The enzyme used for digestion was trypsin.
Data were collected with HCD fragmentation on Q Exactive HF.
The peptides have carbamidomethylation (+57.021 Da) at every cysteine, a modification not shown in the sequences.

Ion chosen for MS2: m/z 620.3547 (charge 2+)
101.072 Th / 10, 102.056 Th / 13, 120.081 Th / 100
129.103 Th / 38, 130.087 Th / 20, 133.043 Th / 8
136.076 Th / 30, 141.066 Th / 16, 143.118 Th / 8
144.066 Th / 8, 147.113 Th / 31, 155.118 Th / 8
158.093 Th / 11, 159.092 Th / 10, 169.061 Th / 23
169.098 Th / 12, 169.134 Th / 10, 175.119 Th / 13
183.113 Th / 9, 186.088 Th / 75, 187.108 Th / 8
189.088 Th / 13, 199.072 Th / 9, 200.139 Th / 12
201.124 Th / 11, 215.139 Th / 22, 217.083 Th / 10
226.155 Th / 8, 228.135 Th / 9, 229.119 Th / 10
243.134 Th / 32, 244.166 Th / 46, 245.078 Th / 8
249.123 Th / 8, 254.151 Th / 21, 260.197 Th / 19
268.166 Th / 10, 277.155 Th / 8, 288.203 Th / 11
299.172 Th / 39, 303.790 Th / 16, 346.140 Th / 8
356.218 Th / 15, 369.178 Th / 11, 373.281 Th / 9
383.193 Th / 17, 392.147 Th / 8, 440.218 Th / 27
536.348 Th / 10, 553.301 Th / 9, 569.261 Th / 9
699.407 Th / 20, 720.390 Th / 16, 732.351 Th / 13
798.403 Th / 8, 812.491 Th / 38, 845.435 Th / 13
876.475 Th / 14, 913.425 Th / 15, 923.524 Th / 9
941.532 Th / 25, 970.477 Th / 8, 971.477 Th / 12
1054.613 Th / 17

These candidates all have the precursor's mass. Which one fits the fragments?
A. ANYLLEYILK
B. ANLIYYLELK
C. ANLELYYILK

(C)
Count of matched b and y ions: 6 for A, 6 for B and 10 for C.

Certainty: 99%
Labelled peaks:
- 186.09: b2
- 299.17: b3
- 812.49: y6
- 129.10: y1-H2O
- 147.11: y1
- 136.08: imm(Y)
- 440.22: internal LYY
- 941.53: y7
- 169.06: b2-NH3
- 699.41: y5
- 130.09: y1-NH3
- 260.20: y2
- 1054.61: y8
- 356.22: internal LEL
- 102.06: imm(E)
- 158.09: a2
- 536.35: y4
- 373.28: y3
- 553.30: internal LYYI
- 569.26: internal ELYY
- 923.52: y7-H2O